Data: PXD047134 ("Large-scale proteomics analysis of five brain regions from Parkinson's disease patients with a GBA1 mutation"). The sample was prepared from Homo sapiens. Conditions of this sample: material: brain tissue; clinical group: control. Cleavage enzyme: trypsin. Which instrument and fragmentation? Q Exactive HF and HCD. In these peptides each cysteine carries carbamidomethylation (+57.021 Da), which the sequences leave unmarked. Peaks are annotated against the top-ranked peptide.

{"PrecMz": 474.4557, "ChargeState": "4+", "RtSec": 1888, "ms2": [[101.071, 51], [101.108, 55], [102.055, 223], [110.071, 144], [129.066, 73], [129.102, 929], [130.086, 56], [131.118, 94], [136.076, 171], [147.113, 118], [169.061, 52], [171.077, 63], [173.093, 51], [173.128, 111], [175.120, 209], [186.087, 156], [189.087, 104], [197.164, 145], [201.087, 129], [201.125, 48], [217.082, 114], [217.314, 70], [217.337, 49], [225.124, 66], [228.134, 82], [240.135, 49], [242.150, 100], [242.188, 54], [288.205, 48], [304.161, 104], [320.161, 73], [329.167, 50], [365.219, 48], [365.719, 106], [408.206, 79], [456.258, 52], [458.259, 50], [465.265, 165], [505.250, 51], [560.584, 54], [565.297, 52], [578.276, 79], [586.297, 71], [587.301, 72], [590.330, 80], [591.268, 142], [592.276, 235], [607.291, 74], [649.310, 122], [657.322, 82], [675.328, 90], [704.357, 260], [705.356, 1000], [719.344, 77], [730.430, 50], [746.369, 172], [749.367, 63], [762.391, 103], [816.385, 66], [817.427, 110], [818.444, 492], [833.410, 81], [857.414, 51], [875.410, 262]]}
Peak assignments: y1 175.12 | y5 607.29 | b2 217.08 | a2 189.09 | imm(E) 102.06 | imm(H) 110.07
Ranking:
- TDTEDEHSHHVMDSVR | 0.60
Observed mass: 1893.794 Da